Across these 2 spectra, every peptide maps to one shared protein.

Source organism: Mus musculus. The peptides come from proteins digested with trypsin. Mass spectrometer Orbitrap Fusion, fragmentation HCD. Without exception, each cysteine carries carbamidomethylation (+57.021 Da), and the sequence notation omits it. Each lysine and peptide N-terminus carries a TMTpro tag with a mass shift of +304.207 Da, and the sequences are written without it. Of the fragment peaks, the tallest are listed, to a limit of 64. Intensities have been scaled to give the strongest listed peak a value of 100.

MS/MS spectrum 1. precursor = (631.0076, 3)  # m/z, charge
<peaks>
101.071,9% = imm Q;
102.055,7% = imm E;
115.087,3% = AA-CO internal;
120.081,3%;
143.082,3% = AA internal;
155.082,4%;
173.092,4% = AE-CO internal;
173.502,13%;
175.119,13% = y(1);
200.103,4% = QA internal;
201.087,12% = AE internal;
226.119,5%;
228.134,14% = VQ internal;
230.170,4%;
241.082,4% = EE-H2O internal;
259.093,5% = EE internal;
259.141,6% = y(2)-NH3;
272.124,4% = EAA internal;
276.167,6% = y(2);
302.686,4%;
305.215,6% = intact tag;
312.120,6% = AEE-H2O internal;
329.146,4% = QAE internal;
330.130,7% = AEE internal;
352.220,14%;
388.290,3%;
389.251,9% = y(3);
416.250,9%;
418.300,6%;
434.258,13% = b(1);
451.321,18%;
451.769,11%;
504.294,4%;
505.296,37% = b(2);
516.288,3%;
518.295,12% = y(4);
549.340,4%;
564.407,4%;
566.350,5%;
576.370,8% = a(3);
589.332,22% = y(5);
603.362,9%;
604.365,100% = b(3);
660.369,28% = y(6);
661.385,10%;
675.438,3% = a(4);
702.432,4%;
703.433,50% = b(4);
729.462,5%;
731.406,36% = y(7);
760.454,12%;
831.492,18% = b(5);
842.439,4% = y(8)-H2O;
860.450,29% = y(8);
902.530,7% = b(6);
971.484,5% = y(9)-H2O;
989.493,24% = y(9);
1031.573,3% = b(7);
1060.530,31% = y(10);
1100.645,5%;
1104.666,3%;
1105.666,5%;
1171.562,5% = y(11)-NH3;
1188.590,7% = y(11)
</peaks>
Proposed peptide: EAVVQAEEAAAEITR, confident

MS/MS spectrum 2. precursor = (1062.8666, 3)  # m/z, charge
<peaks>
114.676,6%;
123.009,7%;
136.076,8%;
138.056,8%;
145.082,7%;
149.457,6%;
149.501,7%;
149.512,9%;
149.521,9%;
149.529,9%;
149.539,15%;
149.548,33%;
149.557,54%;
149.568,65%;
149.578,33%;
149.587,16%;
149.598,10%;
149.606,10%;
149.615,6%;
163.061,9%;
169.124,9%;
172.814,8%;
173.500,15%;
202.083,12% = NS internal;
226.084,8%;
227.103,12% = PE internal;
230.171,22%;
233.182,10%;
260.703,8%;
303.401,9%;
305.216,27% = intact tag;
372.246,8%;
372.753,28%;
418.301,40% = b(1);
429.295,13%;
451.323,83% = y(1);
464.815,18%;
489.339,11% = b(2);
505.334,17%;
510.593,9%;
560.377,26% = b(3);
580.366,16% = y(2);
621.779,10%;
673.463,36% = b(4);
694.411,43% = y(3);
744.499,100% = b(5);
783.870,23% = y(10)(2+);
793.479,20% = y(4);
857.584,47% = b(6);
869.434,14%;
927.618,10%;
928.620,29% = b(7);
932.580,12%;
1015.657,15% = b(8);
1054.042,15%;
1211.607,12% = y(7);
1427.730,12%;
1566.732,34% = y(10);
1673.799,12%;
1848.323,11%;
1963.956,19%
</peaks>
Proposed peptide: LAALALASSENSSTPEECEEVNEK, confident

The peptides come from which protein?
Nucleolar protein 56 (Nop56, Q9D6Z1).

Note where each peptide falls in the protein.
EAVVQAEEAAAEITR (423-437), LAALALASSENSSTPEECEEVNEK (454-477).

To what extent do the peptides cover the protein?
A total of 39 of 580 residues (7%).